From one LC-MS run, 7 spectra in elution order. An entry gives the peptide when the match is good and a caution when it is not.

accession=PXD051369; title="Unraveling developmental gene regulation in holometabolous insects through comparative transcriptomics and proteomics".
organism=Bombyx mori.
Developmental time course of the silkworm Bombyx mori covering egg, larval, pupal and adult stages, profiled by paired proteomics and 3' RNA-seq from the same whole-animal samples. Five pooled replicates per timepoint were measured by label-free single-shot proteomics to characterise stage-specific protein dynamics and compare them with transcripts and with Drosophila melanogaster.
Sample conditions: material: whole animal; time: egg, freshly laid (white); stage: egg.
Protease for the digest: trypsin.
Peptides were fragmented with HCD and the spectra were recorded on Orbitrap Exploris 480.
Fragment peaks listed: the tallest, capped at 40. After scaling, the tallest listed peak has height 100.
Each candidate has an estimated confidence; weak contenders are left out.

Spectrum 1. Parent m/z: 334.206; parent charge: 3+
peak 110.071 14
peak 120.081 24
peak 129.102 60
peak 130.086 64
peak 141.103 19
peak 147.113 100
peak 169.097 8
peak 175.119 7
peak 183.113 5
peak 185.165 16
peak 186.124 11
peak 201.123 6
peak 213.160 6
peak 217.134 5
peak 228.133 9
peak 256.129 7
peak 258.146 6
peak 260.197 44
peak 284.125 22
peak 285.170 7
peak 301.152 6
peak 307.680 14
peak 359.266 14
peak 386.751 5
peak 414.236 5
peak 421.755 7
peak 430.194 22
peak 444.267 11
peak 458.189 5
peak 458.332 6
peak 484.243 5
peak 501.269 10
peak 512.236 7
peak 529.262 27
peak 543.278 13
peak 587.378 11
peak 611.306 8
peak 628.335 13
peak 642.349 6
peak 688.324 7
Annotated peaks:
y1-H2O	129.102
y1-NH3	130.086
y1	147.113
internal VI-CO	185.165
a2	201.123
internal VI	213.160
y2	260.197
internal DK[Carbamidomethyl]	301.152
y3	359.266
y6++	386.751
b3	414.236
internal DK[Carbamidomethyl]E	430.194
y7++	444.267
y4	458.332
internal DK[Carbamidomethyl]EV	529.262
b4	543.278
y5	587.378
b5	642.349
Proposed sequence: LDK[Carbamidomethyl]EVVIK
Probability: 0.85
Runners-up: something unlisted, probability 0.15
Molecular formula: C45H81N11O14; Order not shown by the fragments: none

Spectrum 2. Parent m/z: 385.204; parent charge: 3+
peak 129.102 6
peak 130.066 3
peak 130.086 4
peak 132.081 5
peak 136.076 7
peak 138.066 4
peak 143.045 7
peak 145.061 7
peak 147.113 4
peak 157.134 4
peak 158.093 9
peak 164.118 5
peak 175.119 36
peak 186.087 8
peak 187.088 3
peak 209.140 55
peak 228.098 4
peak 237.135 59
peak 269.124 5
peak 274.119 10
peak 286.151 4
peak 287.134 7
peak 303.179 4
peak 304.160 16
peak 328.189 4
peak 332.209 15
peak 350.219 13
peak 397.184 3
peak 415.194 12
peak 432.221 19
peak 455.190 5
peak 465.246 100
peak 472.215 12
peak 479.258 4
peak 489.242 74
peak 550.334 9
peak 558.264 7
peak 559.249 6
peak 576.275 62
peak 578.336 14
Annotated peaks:
internal SG	145.061
y1-NH3	158.093
y1	175.119
internal GQ	186.087
a2	209.140
b2	237.135
y2-H2O	286.151
y2-NH3	287.134
y2	304.160
internal VLD	328.189
b3-H2O	332.209
b3	350.219
y3-NH3	415.194
y3	432.221
b4	465.246
y4-NH3	472.215
y4	489.242
a5	550.334
y5-H2O	558.264
y5-NH3	559.249
y5	576.275
b5	578.336
Proposed sequence: HVLDISGQER
Probability: 0.99
Molecular formula: C48H80N16O17; Source protein: Egg-specific protein (693022, Q17219); Position in protein: 312-321; Order not shown by the fragments: H1-V2

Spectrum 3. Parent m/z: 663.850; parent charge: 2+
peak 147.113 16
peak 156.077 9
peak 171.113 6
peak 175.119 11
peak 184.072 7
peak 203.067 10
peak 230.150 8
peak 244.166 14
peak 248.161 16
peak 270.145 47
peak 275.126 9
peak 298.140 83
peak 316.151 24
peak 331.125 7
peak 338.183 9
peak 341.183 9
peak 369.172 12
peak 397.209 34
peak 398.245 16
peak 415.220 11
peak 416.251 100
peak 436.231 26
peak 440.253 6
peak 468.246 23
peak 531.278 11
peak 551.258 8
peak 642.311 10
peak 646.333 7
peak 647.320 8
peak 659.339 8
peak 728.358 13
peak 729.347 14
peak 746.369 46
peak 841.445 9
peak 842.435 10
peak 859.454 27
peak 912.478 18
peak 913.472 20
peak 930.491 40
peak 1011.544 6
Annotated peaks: none
Proposed sequence: no confident match

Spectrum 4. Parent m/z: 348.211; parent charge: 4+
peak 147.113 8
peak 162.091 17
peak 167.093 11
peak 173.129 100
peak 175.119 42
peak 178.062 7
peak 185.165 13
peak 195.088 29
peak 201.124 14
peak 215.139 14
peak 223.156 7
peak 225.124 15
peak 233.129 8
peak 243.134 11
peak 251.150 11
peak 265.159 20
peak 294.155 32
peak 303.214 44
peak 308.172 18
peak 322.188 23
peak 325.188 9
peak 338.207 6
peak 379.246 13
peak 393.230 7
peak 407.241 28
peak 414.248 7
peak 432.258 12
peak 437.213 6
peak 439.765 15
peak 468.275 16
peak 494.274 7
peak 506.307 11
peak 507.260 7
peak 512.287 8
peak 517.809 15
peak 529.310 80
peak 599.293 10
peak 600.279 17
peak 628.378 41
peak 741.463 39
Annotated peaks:
internal GH-CO	167.093
internal SI-CO	173.129
y1	175.119
internal GH	195.088
internal SI	201.124
a2	215.139
internal HL-CO	223.156
b2-H2O	225.124
b2	243.134
internal HL	251.150
y4++	265.159
internal VGH	294.155
y2	303.214
internal GHL	308.172
b6++	325.188
b3-H2O	338.207
internal IVGH	407.241
y3-H2O	414.248
y3	432.258
y7++	439.765
y8++	468.275
y4-NH3	512.287
y9++	517.809
y4	529.310
y5	628.378
y6	741.463
Proposed sequence: [Acetyl]-LSIVGHLVPEKR
Probability: 0.80
Runners-up: something unlisted, probability 0.20

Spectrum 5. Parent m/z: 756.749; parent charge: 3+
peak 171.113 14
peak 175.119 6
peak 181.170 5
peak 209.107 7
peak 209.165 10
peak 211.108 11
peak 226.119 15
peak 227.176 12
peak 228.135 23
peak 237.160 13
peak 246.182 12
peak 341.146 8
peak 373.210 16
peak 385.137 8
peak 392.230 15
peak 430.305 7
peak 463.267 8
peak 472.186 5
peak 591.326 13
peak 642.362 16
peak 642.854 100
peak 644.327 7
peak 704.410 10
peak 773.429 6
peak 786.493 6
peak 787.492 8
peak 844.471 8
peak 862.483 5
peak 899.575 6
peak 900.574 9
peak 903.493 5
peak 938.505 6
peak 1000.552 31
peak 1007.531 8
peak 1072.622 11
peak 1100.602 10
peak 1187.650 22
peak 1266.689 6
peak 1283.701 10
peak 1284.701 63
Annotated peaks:
y2	246.182
y4	430.305
y8	903.493
y17++	938.505
y9	1000.552
Proposed sequence: [Carbamyl]-VLHAQISAYNKPNEMVALVK
Probability: 0.30
Runners-up: something unlisted, probability 0.70

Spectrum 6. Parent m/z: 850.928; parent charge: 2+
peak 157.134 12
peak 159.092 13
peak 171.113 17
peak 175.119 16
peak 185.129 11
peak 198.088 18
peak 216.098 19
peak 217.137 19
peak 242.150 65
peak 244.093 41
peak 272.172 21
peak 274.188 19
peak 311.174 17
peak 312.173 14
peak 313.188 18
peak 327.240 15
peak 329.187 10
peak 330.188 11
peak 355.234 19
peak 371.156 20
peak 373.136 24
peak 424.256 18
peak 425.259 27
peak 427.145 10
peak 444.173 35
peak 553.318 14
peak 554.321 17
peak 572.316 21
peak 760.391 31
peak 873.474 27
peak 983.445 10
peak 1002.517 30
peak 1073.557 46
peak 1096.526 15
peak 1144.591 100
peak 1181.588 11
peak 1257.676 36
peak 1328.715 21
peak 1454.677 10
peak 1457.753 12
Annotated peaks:
internal AI-CO	157.134
internal IG	171.113
y1	175.119
internal AI	185.129
a2	216.098
b2	244.093
y2	272.172
b3	373.136
b4-NH3	427.145
b4	444.173
y6	760.391
y7	873.474
y8	1002.517
y9	1073.557
y10	1144.591
y11	1257.676
y12	1328.715
y13	1457.753
Proposed sequence: N[Deamidated]QEAIAAEIGFFHPR
Probability: 0.50
Runners-up: NQ[Deamidated]EAIAAEIGFFHPR, probability 0.50

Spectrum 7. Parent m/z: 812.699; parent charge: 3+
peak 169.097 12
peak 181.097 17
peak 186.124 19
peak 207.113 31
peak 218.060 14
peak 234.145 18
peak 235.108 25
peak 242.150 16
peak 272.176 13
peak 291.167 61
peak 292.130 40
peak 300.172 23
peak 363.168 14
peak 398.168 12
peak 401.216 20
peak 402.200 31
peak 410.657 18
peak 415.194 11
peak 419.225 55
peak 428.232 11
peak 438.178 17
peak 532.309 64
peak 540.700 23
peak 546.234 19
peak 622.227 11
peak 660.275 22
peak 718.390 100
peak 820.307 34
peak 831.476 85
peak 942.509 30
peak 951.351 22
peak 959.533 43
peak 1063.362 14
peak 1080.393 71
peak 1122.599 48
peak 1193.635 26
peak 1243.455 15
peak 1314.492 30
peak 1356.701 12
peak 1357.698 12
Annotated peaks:
internal YA-CO	207.113
y2	234.145
internal YA	235.108
internal QL	242.150
internal LW-CO	272.176
y3	291.167
internal YQ	292.130
internal LW	300.172
internal AYQ	363.168
b3-NH3	398.168
y4-H2O	401.216
y4-NH3	402.200
b6++	410.657
b3	415.194
y4	419.225
internal QLW	428.232
y5	532.309
b8++	540.700
b4	546.234
b9++	622.227
b5	660.275
y6	718.390
b6	820.307
y7	831.476
y8-NH3	942.509
b7	951.351
y8	959.533
b8-NH3	1063.362
b8	1080.393
y9	1122.599
y10	1193.635
b9	1243.455
b10	1314.492
y11	1356.701
y11 iso1	1357.698
Proposed sequence: NNK[Carboxymethyl]MNC[Carbamidomethyl]MEYAYQLWLQGSK
Probability: 0.70
Runners-up: something unlisted, probability 0.30